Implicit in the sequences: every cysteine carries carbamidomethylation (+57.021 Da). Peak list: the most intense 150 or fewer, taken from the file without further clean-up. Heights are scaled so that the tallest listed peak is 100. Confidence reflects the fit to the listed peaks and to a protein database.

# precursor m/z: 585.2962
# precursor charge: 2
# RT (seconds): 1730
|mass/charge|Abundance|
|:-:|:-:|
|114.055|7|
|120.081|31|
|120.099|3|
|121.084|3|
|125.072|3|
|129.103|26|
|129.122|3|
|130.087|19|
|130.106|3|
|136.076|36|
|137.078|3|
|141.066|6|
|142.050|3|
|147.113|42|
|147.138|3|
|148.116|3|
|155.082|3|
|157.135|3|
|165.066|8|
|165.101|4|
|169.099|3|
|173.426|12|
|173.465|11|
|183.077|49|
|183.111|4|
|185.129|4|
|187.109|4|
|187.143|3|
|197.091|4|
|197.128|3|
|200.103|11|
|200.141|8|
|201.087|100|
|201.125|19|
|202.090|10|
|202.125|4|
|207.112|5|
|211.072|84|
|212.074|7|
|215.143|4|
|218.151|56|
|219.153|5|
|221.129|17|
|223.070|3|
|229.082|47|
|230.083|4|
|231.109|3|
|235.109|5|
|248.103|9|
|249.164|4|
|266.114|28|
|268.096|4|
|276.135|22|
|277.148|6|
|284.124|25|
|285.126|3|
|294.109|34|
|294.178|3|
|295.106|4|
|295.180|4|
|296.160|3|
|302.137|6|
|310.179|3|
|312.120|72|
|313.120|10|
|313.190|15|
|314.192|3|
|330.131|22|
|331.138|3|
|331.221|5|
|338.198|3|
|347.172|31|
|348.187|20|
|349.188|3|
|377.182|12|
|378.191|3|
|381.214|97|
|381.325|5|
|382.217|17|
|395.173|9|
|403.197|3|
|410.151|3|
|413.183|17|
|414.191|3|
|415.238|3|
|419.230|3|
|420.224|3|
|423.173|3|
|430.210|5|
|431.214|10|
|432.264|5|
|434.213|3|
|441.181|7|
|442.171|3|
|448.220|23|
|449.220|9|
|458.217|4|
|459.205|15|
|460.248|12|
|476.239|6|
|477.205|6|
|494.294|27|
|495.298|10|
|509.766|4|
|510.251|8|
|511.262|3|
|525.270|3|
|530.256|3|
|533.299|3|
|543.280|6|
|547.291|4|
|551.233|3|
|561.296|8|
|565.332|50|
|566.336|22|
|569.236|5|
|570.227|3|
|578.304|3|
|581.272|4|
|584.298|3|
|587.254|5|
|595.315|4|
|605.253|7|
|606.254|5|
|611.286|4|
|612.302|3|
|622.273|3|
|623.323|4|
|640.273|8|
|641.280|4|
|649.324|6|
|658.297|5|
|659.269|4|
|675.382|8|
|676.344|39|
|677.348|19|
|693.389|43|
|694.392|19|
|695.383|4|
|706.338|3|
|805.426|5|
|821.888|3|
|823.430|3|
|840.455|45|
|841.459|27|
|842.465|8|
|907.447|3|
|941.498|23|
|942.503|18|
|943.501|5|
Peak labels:
m/z 147.11: y1
m/z 218.15: y2
m/z 381.21: y3
m/z 494.29: y4
m/z 565.33: y5
m/z 693.39: y6
m/z 840.46: y7
m/z 941.50: y8
m/z 142.05: b1
m/z 229.08: b2
m/z 330.13: b3
m/z 477.21: b4
m/z 605.25: b5
m/z 129.10: y1-H2O
m/z 130.09: y1-NH3
m/z 200.14: y2-H2O
m/z 201.13: y2-NH3
m/z 823.43: y7-NH3
m/z 211.07: b2-H2O
m/z 312.12: b3-H2O
m/z 587.25: b5-H2O
m/z 658.30: b6-H2O
m/z 659.27: b6-NH3
m/z 114.06: a1
m/z 201.09: a2
m/z 302.14: a3
m/z 157.14: int. AI-CO
m/z 185.13: int. AI
m/z 200.10: int. QA
m/z 207.11: int. YA-CO
m/z 235.11: int. YA
m/z 276.14: int. FQ
m/z 347.17: int. FQA
m/z 377.18: int. TFQ
m/z 419.23: int. AIYA
m/z 448.22: int. TFQA
m/z 120.08: imm F
m/z 136.08: imm Y
m/z 121.08: imm F M+1
m/z 130.11: y1-H2O M+1
m/z 137.08: imm Y M+1
m/z 148.12: y1 M+1
m/z 202.09: a2 M+1
m/z 202.13: y2-NH3 M+1
m/z 212.07: b2-H2O M+1
m/z 219.15: y2 M+1
m/z 313.12: b3-H2O M+1
m/z 382.22: y3 M+1
m/z 449.22: int. TFQA M+1
m/z 495.30: y4 M+1
m/z 566.34: y5 M+1
m/z 606.25: b5 M+1
m/z 694.39: y6 M+1
m/z 841.46: y7 M+1
m/z 842.47: y7 M+2
m/z 942.50: y8 M+1
m/z 943.50: y8 M+2
Suggested sequence: (+26)-DSTFQAIYAK
Conf.: 0.85
Not ruled out: none found
Mods: an acetaldehyde adduct on the N-terminus | Explained intensity: 65% | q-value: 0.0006 | Precursor neutral mass: 1168.578 Da | Order taken from the database: none

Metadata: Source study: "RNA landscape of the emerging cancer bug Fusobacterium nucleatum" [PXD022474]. Sample: Fusobacterium nucleatum subsp. nucleatum ATCC 23726. Conditions of this sample: strain: ATCC 23726. Digestion of the proteins employed trypsin. Fragmentation was carried out by HCD, with Orbitrap Fusion as the instrument.